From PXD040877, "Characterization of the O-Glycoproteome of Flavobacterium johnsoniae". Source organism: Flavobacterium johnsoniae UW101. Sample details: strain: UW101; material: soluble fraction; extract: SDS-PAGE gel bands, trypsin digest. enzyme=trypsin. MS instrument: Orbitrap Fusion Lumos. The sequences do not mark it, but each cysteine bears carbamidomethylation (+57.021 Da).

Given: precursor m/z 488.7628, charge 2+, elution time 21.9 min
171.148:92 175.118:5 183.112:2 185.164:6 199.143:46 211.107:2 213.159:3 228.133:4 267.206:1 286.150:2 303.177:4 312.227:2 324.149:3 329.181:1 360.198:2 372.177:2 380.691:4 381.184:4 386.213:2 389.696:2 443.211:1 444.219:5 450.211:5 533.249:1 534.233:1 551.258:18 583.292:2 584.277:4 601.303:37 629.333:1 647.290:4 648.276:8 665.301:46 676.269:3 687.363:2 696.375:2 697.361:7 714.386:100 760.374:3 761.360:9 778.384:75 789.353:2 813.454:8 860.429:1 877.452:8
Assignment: VVLNTM(ox)QR, 99%
PTMs: oxidation on M6 | Calculated monoisotopic mass: 975.5172 Da | Explained intensity: 93% | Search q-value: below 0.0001 | Protein match: Probable nicotinate-nucleotide pyrophosphorylase [carboxylating] (Fjoh_3488, A5FE64) | Position in protein: 103-110 | Taxon: Flavobacterium johnsoniae | Residues the ladder does not order: none
Matched peaks:
mz,ion
171.148,a2
175.118,y1
185.164,int(VL-CO)
199.143,b2
213.159,int(VL)
228.133,int(LN)
286.150,y2-NH3
303.177,y2
312.227,b3
324.149,y5-H2O 2+
329.181,int(LNT)
380.691,y6-H2O 2+
381.184,y6-NH3 2+
386.213,y3-CH4SO
389.696,y6 2+
450.211,y3
533.249,y4-H2O
534.233,y4-NH3
551.258,y4
601.303,y5-CH4SO
647.290,y5-H2O
648.276,y5-NH3
665.301,y5
714.386,y6-CH4SO
760.374,y6-H2O
761.360,y6-NH3
778.384,y6
813.454,y7-CH4SO
860.429,y7-NH3
877.452,y7